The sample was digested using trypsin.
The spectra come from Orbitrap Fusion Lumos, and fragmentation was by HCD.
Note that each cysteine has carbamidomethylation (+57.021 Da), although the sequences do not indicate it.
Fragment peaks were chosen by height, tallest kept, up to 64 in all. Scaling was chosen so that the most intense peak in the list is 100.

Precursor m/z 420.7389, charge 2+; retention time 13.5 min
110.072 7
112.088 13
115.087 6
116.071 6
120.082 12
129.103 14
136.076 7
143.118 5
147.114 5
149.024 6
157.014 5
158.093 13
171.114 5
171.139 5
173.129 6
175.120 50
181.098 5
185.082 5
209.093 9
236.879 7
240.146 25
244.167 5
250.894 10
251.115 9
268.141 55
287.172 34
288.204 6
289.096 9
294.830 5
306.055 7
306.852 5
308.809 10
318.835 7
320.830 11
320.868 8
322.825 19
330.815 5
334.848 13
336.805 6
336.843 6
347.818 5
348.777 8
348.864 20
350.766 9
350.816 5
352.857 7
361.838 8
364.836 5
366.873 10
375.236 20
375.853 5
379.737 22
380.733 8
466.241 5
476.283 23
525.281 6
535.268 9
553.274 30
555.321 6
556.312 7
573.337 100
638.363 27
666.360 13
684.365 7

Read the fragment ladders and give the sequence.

Precursor: m/z 420.7389; charge: 2+; neutral mass: 839.463 Da.

y fragments, read from the C-terminus, starting with one water and one proton (19.018):
y1 175.120: +156.102 = R
y2 288.204: +113.084 = L/I
y3 375.236: +87.032 = S
y4 476.283: +101.047 = T
y5 573.337: +97.054 = P
From the end of the y ladder to the whole peptide (MH+): 267.13 = residues not identified by this step

Starting from a proton (1.007), the b series reads from the N-terminus:
b? 268.141: +267.134 = residues not identified by this step
b? 466.241: +198.100 = possibly P + T (order not shown)
b? 553.274: +87.033 = S
b? 666.360: +113.086 = L/I
From the last b ion up to MH+ less water: 156.10 = R

From these steps alone: {267.134}PTSLR. Leu and Ile weigh the same, so both are written L.

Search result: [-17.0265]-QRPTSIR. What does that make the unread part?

267.134 Da is [-17.0265]-QR, whose residues add up to 267.133.
The peptide's calculated mass is 839.461 Da.

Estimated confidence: almost certain
Annotated peaks:
| m/z | ion |
|---|---|
| 112.088 | imm. R-NH3 |
| 158.093 | y1-NH3 |
| 175.120 | y1 |
| 240.146 | a2 |
| 251.115 | b2-NH3 |
| 268.141 | b2 |
| 287.172 | y5 2+ |
| 288.204 | y2 |
| 375.236 | y3 |
| 466.241 | b4 |
| 476.283 | y4 |
| 525.281 | a5 |
| 535.268 | b5-H2O |
| 553.274 | b5 |
| 555.321 | y5-H2O |
| 556.312 | y5-NH3 |
| 573.337 | y5 |
| 638.363 | a6 |
| 666.360 | b6 |